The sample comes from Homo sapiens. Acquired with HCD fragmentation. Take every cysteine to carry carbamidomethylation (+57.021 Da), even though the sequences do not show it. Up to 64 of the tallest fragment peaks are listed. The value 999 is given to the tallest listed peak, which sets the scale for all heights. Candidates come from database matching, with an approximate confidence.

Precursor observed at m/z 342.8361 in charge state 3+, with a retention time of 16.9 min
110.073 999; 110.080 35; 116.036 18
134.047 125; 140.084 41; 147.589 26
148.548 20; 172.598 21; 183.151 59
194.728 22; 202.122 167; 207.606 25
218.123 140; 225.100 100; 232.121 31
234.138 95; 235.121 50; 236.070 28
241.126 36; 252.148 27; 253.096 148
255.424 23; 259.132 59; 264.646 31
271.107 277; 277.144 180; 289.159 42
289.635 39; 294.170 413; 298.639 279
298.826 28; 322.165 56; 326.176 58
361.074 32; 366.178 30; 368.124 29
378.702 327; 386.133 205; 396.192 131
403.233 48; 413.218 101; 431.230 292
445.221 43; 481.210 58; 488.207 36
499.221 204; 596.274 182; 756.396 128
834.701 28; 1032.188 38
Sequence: HRHPLDHD
Reliability: 99%
Modified residues: none
Precursor error: +7.1 ppm
From protein: AN1-type zinc finger protein 2B (ZFAND2B, Q8WV99)
Species: Homo sapiens
Precursor neutral mass: 1025.486 Da
Order not fixed by the main ion series: none
Annotated peaks:
110.073 999 [H immonium]; 110.080 35 [unassigned]; 116.036 18 [y1-H2O]
134.047 125 [y1]; 140.084 41 [unassigned]; 147.589 26 [b2^2+]
148.548 20 [unassigned]; 172.598 21 [unassigned]; 183.151 59 [unassigned]
194.728 22 [unassigned]; 202.122 167 [unassigned]; 207.606 25 [b3-NH3^2+]
218.123 140 [unassigned]; 225.100 100 [unassigned]; 232.121 31 [unassigned]
234.138 95 [unassigned]; 235.121 50 [internal HP]; 236.070 28 [unassigned]
241.126 36 [unassigned]; 252.148 27 [unassigned]; 253.096 148 [y2-H2O]
255.424 23 [unassigned]; 259.132 59 [unassigned]; 264.646 31 [b4^2+]
271.107 277 [y2]; 277.144 180 [b2-NH3]; 289.159 42 [unassigned]
289.635 39 [y5-H2O^2+]; 294.170 413 [b2]; 298.639 279 [y5^2+]
298.826 28 [unassigned]; 322.165 56 [unassigned]; 326.176 58 [internal PLD]
361.074 32 [unassigned]; 366.178 30 [internal LDH]; 368.124 29 [y3-H2O]
378.702 327 [b6^2+]; 386.133 205 [y3]; 396.192 131 [unassigned]
403.233 48 [a3]; 413.218 101 [b3-H2O]; 431.230 292 [b3]
445.221 43 [y7^2+]; 481.210 58 [y4-H2O]; 488.207 36 [unassigned]
499.221 204 [y4]; 596.274 182 [y5]; 756.396 128 [b6]
834.701 28 [unassigned]; 1032.188 38 [unassigned]